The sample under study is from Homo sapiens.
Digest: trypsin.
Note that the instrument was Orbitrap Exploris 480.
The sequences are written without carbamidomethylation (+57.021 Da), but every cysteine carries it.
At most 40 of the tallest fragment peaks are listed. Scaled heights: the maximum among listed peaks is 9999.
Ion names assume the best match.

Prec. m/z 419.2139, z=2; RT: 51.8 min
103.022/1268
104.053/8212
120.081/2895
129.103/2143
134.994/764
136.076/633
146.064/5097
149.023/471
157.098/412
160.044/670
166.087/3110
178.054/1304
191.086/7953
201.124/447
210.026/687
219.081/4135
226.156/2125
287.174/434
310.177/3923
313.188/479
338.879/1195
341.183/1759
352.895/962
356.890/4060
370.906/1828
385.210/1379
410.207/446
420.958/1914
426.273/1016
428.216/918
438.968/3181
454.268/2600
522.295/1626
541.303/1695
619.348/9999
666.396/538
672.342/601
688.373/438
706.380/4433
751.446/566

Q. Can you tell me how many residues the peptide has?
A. The peptide has 7 residues.

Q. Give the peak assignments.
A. y1 +F 166.09; y4 +KDL 522.30; y5 +P 619.35; y5(2+) 310.18; y6 +S 706.38; b2 +MS 219.08; b6 672.34; y6-H2O 688.37; a2 191.09; precursor-H2O(2+) 410.21; internal PK 226.16; internal SPK 313.19; internal PKD 341.18; internal SPKD 428.22; internal PKDL 454.27; immonium M 104.05; immonium F 120.08

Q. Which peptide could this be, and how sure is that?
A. MSPKDLF 90%